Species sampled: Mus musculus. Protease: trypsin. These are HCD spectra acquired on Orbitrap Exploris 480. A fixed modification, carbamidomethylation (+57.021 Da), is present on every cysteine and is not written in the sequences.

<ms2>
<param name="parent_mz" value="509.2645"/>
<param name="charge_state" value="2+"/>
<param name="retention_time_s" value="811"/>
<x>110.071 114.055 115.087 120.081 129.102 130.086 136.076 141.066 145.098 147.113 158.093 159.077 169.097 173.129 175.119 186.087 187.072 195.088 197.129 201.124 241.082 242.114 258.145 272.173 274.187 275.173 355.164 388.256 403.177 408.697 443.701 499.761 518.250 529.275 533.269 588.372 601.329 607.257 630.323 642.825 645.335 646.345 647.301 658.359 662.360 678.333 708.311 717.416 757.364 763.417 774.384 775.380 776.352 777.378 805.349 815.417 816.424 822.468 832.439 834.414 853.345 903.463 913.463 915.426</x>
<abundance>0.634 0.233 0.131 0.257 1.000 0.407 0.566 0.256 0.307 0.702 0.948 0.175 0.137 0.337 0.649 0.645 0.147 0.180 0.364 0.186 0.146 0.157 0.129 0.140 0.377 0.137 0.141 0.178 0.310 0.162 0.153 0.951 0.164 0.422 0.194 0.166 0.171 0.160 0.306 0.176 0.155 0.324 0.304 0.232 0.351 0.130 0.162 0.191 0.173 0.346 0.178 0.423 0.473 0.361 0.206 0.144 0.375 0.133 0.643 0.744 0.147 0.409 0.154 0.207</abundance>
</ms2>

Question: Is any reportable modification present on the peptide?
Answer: No, nothing to report.

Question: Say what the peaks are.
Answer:
* 129.10 = y1-H2O
* 158.09 = a2
* 147.11 = y1
* 186.09 = b2
* 832.44 = y7
* 130.09 = y1-NH3
* 717.42 = y6
* 388.26 = y3
* 588.37 = y5
* 815.42 = y7-NH3
* 275.17 = y2
* 258.15 = y2-NH3

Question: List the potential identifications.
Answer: NADETVLQK [99%]

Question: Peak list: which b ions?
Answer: b2.

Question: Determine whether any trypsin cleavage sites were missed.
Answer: None present.

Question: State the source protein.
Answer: Dedicator of cytokinesis protein 7 (Dock7, Q8R1A4), residues 1337 to 1345.

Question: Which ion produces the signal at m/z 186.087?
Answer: For m/z 186.087, the assignment is b2: the first 2 residues (NA), charge 1+.